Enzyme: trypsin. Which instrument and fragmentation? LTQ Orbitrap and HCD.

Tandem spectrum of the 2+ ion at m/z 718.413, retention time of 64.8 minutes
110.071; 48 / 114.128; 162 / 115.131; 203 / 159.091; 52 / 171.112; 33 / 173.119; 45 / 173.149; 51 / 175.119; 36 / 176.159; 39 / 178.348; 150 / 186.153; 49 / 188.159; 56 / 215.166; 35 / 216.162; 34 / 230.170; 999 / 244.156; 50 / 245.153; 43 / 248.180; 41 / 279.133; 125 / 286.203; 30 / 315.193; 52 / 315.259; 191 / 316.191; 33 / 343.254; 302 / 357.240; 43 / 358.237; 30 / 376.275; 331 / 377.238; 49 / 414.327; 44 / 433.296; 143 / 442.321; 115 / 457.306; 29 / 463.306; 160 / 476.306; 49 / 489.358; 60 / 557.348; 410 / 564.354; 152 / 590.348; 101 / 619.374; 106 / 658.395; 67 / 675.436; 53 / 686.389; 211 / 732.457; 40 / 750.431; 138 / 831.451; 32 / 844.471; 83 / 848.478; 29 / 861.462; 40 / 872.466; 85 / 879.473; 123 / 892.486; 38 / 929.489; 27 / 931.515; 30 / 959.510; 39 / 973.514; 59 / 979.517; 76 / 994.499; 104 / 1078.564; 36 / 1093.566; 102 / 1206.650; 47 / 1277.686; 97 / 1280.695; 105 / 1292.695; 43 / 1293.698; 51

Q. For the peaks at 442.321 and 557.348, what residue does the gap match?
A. The peaks are 115.027 apart, matching aspartate (D) with residue mass 115.027.

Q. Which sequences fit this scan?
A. [+229.1629]-LVDEWTSK[+229.1629] (confidence 0.99)

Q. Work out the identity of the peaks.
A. 159.091 imm. W, 230.170 intact tag, 315.259 a1, 343.254 b1, 376.275 y1, 414.327 a2, 442.321 b2, 463.306 y2, 557.348 b3, 564.354 y3, 658.395 a4, 686.389 b4, 750.431 y4, 844.471 a5, 861.462 y5-H2O, 872.466 b5, 879.473 y5, 973.514 b6, 994.499 y6, 1093.566 y7

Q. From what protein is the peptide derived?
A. Serine/threonine-protein kinase WNK2 (WNK2, Q9Y3S1, Homo sapiens), residues 2165 to 2172.

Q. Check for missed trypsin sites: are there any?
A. No, none.

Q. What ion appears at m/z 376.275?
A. The identity of the m/z 376.275 peak is y1: the last residue (K), charge 1+.

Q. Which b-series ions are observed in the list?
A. b1, b2, b3, b4, b5 and b6.